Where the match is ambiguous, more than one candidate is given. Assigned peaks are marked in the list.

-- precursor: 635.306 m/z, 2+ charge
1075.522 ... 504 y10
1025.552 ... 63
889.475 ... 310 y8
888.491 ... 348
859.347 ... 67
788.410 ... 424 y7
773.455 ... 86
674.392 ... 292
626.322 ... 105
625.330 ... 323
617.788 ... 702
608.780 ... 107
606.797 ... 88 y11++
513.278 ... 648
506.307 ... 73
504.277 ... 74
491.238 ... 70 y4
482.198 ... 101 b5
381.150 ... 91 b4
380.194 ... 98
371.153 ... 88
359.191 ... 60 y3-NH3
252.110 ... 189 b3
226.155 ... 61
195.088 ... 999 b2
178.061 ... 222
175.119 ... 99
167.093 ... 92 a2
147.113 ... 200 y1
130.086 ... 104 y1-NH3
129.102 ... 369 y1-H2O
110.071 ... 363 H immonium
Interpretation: GHGETPSIDQTK - firm
PTMs: none | Chemical formula: C52H84N16O21 | Calculated monoisotopic mass: 1268.5997 Da | Share of listed intensity explained: 53% | Source protein: mRNA guanylyltransferase (A0A7M7HC32) | Position in protein: 101-112 | Species: Nasonia vitripennis | Observed mass: 1268.597 Da | Stretches of unproven order: P6-I8, D9-T11
Likely also present: EIHDVSKGNLR/2 at m/z 634.34, with 175.119 y1, 380.194 b3, 674.392 y6, 888.491 y8, 1025.552 y9

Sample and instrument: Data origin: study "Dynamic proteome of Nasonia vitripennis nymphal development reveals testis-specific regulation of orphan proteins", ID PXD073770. The sample comes from Nasonia vitripennis. The digesting enzyme was trypsin. Recorded on Q Exactive HF.